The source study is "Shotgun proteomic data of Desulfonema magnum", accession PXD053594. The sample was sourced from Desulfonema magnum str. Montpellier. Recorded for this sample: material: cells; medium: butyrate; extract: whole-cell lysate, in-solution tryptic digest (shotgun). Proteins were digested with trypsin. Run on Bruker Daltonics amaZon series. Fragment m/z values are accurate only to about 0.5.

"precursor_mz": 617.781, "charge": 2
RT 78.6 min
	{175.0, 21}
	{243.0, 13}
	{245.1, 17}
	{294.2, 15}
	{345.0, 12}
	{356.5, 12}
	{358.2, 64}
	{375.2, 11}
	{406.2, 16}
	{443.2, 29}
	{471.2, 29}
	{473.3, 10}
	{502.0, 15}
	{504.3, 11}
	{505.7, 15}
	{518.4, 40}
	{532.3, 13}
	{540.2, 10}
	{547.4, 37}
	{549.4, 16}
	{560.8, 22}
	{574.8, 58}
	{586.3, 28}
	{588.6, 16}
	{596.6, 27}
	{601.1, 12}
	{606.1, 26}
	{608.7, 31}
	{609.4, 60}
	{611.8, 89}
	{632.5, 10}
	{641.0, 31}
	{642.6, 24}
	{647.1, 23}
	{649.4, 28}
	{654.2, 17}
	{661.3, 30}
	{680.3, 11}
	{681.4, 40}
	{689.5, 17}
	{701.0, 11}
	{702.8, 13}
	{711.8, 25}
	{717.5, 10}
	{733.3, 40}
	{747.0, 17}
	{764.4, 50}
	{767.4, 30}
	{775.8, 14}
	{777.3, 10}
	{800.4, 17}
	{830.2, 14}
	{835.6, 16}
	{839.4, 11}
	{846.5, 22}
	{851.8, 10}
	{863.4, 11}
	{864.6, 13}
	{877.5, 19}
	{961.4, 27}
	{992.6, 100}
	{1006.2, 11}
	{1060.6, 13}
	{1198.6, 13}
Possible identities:
#1 IEDIDMEDVR (very strong)
Mods: none; Theoretical neutral mass: 1233.5547 Da; Share of listed intensity explained: 32%; Cleavages seen: 8 of 9; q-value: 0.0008; Species: Desulfonema magnum
Interpreted peaks:
992.6 y8
358.2 b3
764.4 y6
518.4 y4
608.7 prec-H2O²⁺
443.2 a4
471.2 b4
649.4 y5
586.3 b5
961.4 b8
846.5 b7
877.5 y7
1060.6 b9